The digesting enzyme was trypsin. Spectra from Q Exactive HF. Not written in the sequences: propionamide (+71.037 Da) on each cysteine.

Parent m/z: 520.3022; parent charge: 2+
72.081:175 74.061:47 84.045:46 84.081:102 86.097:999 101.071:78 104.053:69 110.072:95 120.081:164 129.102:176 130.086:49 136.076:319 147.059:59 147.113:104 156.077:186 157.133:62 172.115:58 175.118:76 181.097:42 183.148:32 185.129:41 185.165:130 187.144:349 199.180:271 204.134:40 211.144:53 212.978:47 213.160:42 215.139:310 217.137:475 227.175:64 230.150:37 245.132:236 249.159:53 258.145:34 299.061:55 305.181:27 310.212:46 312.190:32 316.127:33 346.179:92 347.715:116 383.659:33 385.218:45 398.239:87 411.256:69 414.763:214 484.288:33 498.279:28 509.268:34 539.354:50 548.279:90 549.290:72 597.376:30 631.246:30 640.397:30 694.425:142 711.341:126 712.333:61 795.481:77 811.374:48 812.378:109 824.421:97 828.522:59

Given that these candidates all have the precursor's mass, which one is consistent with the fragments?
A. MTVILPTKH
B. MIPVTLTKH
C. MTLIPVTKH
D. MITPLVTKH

The answer is D.

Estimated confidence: 99%
Fragment matches: imm V = 72.081; imm T = 74.061; imm K-NH3 = 84.081; imm L/I = 86.097; imm M = 104.053; imm H = 110.072; y1 = 156.077; int. PL-CO = 183.148; int. LV-CO = 185.165; int. IT-CO = 187.144; int. PL = 211.144; int. LV = 213.160; int. IT = 215.139; a2 = 217.137; int. TK = 230.150; b2 = 245.132; int. PLV = 310.212; int. ITP = 312.190; b3 = 346.179; y6++ = 347.715; y3 = 385.218; y7++ = 398.239; y4 = 484.288; int. PLVTK = 539.354; y5 = 597.376; y6 = 694.425; y7 = 795.481